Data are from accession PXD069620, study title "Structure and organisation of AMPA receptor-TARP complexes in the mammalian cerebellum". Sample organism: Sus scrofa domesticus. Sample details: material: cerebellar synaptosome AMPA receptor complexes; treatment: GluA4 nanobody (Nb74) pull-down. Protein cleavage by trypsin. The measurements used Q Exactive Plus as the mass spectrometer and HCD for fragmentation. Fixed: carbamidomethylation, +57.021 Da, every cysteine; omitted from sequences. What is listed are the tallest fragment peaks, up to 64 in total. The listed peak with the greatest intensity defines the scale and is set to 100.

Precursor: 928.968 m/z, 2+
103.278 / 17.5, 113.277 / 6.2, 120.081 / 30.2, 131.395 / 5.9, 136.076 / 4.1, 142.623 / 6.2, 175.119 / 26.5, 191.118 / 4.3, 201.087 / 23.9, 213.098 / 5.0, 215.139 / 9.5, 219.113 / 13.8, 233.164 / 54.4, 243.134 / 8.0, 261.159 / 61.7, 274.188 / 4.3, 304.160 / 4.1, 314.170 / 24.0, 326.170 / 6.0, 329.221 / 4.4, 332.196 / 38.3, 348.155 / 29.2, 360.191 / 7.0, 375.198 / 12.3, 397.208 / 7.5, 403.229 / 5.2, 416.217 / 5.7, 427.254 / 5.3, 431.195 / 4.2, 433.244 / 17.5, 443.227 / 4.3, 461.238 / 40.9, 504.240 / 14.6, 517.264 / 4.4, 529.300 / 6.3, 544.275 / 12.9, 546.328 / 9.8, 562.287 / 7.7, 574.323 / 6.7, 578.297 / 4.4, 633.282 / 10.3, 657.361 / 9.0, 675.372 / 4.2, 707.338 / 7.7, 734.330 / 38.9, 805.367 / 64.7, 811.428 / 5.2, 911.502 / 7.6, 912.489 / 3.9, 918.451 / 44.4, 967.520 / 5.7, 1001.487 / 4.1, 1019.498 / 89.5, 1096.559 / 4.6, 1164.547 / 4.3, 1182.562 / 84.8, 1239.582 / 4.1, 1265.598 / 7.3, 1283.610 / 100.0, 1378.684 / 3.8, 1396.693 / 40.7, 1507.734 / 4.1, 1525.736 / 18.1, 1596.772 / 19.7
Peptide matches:
  LFAELTYTLATEEAER 99%
Calculated mass: 1855.9204 Da
Share of listed intensity explained: 86%
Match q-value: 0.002
Protein's organism: Sus scrofa
Precursor neutral mass: 1855.921 Da
Annotated peaks:
| m/z | ion |
|---|---|
| 1283.610 | y11 |
| 1019.498 | y9 |
| 1182.562 | y10 |
| 805.367 | y7 |
| 261.159 | b2 |
| 233.164 | a2 |
| 918.451 | y8 |
| 461.238 | b4 |
| 1396.693 | y12 |
| 734.330 | y6 |
| 332.196 | b3 |
| 120.081 | immonium F |
| 348.155 | internal-FAE |
| 175.119 | y1 |
| 314.170 | internal-AEL |
| 201.087 | internal-AE |
| 1596.772 | y14 |
| 1525.736 | y13 |
| 433.244 | a4 |
| 504.240 | y4 |
| 219.113 | internal-FA |
| 375.198 | y3 |
| 633.282 | y5 |
| 546.328 | a5 |
| 215.139 | internal-LT |
| 657.361 | b6-H2O |
| 243.134 | internal-EL |
| 1265.598 | y11-H2O |
| 574.323 | b5 |
| 443.227 | b4-H2O |
| 1164.547 | y10-H2O |
| 191.118 | internal-FA-CO |
| 675.372 | b6 |
| 1001.487 | y9-H2O |
| 304.160 | y2 |
| 1507.734 | y13-H2O |
| 136.076 | immonium Y |
| 1378.684 | y12-H2O |